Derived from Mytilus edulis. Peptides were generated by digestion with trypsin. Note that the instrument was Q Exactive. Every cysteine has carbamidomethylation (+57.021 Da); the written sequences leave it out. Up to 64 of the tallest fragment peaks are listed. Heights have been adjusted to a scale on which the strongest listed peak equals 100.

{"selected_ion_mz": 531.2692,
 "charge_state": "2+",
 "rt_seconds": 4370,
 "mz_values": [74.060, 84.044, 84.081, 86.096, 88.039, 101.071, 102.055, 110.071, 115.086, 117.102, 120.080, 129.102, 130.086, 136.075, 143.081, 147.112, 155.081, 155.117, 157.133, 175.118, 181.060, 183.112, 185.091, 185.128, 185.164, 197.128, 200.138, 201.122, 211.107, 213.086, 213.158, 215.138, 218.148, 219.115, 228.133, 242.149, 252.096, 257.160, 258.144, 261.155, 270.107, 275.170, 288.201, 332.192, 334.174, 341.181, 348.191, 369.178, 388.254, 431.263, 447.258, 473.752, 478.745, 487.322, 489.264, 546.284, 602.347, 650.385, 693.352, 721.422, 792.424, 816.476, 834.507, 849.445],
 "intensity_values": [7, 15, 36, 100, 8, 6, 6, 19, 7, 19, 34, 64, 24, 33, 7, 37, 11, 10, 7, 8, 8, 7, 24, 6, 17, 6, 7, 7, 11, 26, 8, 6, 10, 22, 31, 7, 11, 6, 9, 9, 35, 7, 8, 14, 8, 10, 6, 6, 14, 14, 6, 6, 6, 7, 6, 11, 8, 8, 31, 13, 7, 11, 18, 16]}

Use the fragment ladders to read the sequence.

The precursor sits at m/z 531.2692 with charge 2+, so the neutral mass is 1060.524 Da.

y ions in order from the C-terminus, measured from water plus a proton (19.018):
y1 147.112: +128.094 = K
y2 218.148: +71.036 = A
y3 332.192: +114.044 = N
y4 431.263: +99.071 = V
y5 546.284: +115.021 = D
y6 693.352: +147.068 = F
y7 792.424: +99.072 = V
y8 849.445: +57.021 = G
The last y ion falls 212.09 short of MH+, which corresponds to a gap consistent with D + P

b series, read from the N-terminus, beginning at a proton (1.007):
b2 213.086: +212.079 = a gap consistent with D + P
b3 270.107: +57.021 = G
b4 369.178: +99.071 = V

That gives [212.079]GVFDVNAK; these steps do not settle the rest.

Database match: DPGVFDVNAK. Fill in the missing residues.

212.079: DP, 212.080 by calculation
The peptide's calculated mass is 1060.519 Da.

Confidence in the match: 99%
Peak annotations:
* 84.081 = imm K-NH3
* 88.039 = a(1)
* 120.080 = imm F
* 129.102 = y(1)-H2O
* 130.086 = y(1)-NH3
* 147.112 = y(1)
* 185.091 = a(2)
* 200.138 = y(2)-H2O
* 201.122 = y(2)-NH3
* 213.086 = b(2)
* 218.148 = y(2)
* 252.096 = b(3)-H2O
* 270.107 = b(3)
* 332.192 = y(3)
* 341.181 = a(4)
* 369.178 = b(4)
* 431.263 = y(4)
* 473.752 = y(9)++
* 546.284 = y(5)
* 693.352 = y(6)
* 792.424 = y(7)
* 849.445 = y(8)